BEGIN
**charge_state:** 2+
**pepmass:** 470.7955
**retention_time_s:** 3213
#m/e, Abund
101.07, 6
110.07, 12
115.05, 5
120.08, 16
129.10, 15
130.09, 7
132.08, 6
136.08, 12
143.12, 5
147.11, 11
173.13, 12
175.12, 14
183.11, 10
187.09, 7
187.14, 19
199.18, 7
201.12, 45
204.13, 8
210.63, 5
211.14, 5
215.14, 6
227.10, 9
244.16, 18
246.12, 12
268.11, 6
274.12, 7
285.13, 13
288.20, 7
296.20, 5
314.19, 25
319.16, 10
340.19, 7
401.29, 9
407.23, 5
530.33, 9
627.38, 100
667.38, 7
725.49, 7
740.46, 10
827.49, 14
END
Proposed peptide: LSIPEIIR
Reliability: firm, 99%
Modified residues: none
Chemical formula: C43H77N11O12
Precursor error: +1.2 ppm
Explained intensity: 55%
Protein: Pyruvate carboxylase (LOC116302224, A0A6P8IKJ8)
Neutral mass: 939.576 Da
Cleavage: one end was not made by the enzyme
Identified fragments:
| m/z | ion |
|---|---|
| 173.13 | a2+ |
| 175.12 | y1+ |
| 183.11 | b2-H2O+ |
| 201.12 | b2+ |
| 211.14 | IP internal |
| 227.10 | PE internal |
| 288.20 | y2+ |
| 296.20 | b3-H2O+ |
| 314.19 | y5++ |
| 340.19 | IPE internal |
| 401.29 | y3+ |
| 530.33 | y4+ |
| 627.38 | y5+ |
| 740.46 | y6+ |
| 827.49 | y7+ |

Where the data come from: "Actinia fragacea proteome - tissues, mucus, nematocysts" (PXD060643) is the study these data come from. The sample material stems from Actinia fragacea. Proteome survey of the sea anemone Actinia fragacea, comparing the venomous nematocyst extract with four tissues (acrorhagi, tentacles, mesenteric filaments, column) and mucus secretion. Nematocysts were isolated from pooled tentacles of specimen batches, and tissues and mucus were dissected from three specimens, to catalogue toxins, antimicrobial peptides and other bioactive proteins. The protein sample was treated with trypsin for digestion. Which instrument? Q Exactive HF.